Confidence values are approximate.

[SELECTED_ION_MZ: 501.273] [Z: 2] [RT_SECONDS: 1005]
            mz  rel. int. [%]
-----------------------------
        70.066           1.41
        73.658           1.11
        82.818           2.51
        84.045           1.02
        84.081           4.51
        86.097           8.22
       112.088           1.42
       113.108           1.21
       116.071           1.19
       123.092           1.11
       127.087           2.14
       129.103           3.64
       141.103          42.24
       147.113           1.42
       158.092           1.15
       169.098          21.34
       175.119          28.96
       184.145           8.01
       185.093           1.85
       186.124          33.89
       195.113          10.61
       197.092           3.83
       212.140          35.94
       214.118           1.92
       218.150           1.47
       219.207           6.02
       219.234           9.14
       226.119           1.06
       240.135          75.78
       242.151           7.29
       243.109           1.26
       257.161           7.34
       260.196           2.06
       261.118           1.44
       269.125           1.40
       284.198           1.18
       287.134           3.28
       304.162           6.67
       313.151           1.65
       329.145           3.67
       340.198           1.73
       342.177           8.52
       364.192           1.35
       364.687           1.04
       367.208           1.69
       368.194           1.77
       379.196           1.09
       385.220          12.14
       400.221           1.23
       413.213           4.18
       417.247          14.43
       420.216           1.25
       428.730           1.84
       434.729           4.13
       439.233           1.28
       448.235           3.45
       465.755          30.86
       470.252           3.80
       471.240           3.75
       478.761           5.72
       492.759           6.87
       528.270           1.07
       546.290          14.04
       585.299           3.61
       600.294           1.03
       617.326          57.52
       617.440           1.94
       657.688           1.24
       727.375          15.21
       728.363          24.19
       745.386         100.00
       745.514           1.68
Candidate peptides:
* AK(+57.02)QAEIER, probability 0.70
* something else, probability 0.30
Annotated peaks: imm(E-18) 84.045, imm(L/I) 86.097, imm(R-17) 112.088, y1-17 158.092, y1 175.119, b2-17 240.135, b2 257.161, y2-17 287.134, y2 304.162, QAE internal 329.145, y6-18^2 364.192, y6-17^2 364.687, b3-18 367.208, b3-17 368.194, b3 385.220, y3-17 400.221, y3 417.247, b4-17 439.233, y7^2 465.755, precursor-17^2 492.759, y4 546.290, b5 585.299, y5-17 600.294, y5 617.326, y6-18 727.375, y6-17 728.363, y6 745.386

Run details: Sampled organism(s): Drosophila melanogaster. Sample details: material: flight muscle. The peptides come from proteins digested with trypsin. Fragmentation by HCD; spectra measured on Q Exactive HF.